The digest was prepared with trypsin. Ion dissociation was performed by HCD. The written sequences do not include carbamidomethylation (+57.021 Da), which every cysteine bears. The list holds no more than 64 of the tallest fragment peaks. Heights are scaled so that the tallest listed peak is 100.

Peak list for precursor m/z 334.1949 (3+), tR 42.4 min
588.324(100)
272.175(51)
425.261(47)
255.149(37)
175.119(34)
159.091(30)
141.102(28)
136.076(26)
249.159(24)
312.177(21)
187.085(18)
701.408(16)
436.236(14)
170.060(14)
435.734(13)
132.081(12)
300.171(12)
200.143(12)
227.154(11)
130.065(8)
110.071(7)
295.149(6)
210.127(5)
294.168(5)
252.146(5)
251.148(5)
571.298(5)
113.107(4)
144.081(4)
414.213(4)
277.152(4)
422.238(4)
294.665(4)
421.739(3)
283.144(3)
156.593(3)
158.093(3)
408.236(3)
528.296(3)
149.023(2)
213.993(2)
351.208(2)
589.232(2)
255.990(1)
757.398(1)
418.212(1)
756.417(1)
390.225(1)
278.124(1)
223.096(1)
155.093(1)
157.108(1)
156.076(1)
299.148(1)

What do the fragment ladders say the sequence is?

Neutral precursor mass: 999.563 Da, from m/z 334.1949 at charge 3+.

y ladder, read from the C-terminal end, beginning with water plus a proton (19.018):
y1 175.119: +156.101 = R
y2 312.177: +137.058 = H
y3 425.261: +113.084 = L/I
y4 588.324: +163.063 = Y
y5 701.408: +113.084 = L/I
Delta (MH+ - last y): 299.16 = a gap consistent with L/I + W

Result: {299.16}LYLHR, incomplete where a mass is shown. Each L may be isoleucine.

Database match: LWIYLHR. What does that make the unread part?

LW accounts for the 299.16 gap (calc. 299.163).
Its calculated mass is 999.565 Da, and the precursor gives 999.563.

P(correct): 98%
What each peak is:
| m/z | ion |
|---|---|
| 588.32 | y4+ |
| 272.18 | a2+ |
| 425.26 | y3+ |
| 175.12 | y1+ |
| 159.09 | immonium W |
| 136.08 | immonium Y |
| 249.16 | internal IY-CO |
| 312.18 | y2+ |
| 701.41 | y5+ |
| 436.24 | y6-NH3++ isotope |
| 435.73 | y6-NH3++ |
| 300.17 | b2+ |
| 110.07 | immonium H |
| 295.15 | y2-NH3+ |
| 294.17 | y2-H2O+ |
| 251.15 | internal LH |
| 571.30 | y4-NH3+ |
| 414.21 | internal YLH |
| 277.15 | internal IY |
| 294.67 | y4++ |
| 156.59 | y2++ |
| 158.09 | y1-NH3+ |
| 408.24 | y3-NH3+ |
| 351.21 | y5++ |
| 157.11 | y1-H2O+ |